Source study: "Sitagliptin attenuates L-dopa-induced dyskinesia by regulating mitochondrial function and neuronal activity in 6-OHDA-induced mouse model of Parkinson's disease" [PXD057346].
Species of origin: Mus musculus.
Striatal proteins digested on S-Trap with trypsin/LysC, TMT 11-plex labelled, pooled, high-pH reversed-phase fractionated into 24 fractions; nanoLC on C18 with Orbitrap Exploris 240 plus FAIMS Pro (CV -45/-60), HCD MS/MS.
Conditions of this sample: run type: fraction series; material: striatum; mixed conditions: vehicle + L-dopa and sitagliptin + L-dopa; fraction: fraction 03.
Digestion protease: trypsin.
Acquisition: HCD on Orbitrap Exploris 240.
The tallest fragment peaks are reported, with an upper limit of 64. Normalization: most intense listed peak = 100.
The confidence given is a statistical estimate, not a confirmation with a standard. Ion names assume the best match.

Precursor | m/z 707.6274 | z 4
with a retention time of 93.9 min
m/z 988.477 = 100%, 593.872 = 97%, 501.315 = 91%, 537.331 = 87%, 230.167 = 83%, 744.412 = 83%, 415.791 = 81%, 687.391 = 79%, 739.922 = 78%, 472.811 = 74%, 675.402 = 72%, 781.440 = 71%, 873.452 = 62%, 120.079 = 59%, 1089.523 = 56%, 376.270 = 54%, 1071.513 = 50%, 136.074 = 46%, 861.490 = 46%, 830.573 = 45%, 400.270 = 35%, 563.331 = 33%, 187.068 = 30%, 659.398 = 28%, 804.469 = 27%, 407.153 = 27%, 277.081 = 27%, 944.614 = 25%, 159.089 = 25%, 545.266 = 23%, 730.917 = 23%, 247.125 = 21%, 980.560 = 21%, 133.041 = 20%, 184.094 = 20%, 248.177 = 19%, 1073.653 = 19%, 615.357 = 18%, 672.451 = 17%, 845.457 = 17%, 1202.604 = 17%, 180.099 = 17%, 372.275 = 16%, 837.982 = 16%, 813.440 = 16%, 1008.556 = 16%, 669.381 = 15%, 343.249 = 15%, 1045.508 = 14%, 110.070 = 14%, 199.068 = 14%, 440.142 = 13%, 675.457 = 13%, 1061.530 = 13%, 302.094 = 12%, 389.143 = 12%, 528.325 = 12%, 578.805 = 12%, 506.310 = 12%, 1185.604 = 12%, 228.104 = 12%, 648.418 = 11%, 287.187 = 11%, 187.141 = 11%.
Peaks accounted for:
m/z 136.074: imm(Y)
m/z 159.089: imm(W)
m/z 187.068: int GE
m/z 230.167: intact tag
m/z 277.081: int M[Oxidation]E
m/z 287.187: b1
m/z 302.094: int GED
m/z 372.275: a2
m/z 376.270: y1
m/z 400.270: b2
m/z 415.791: y3^2+
m/z 440.142: int M[Oxidation]EY
m/z 472.811: y4^2+
m/z 501.315: b3
m/z 528.325: y5-18^2+
m/z 537.331: y5^2+
m/z 593.872: y6^2+
m/z 659.398: a4
m/z 669.381: b4-18
m/z 675.402: y7^2+
m/z 687.391: b4
m/z 730.917: y8-18^2+
m/z 739.922: y8^2+
m/z 744.412: b5
m/z 781.440: y9-64^2+
m/z 813.440: y9^2+
m/z 830.573: y3
m/z 845.457: a6
m/z 873.452: b6
m/z 944.614: y4
m/z 988.477: b7
m/z 1061.530: a8
m/z 1071.513: b8-18
m/z 1073.653: y5
m/z 1089.523: b8
m/z 1202.604: b9
Possible identities:
1. [TMT6plex]-GITWGEDTLM[Oxidation]EYLENPK[TMT6plex]K[TMT6plex] - 99%
Modified residues: a TMT 6/10/11-plex tag on the N-terminus, oxidation on M10, a TMT 6/10/11-plex tag on K17 and a TMT 6/10/11-plex tag on K18 | Elemental formula: C119[13C]12H206N25[15N]3O38S | Monoisotopic mass: 2826.5082 Da | Intensity explained: 75% | Cleavages seen: 16 of 17 | Taxon: Mus musculus | Residues whose order the peaks leave open: P16-K17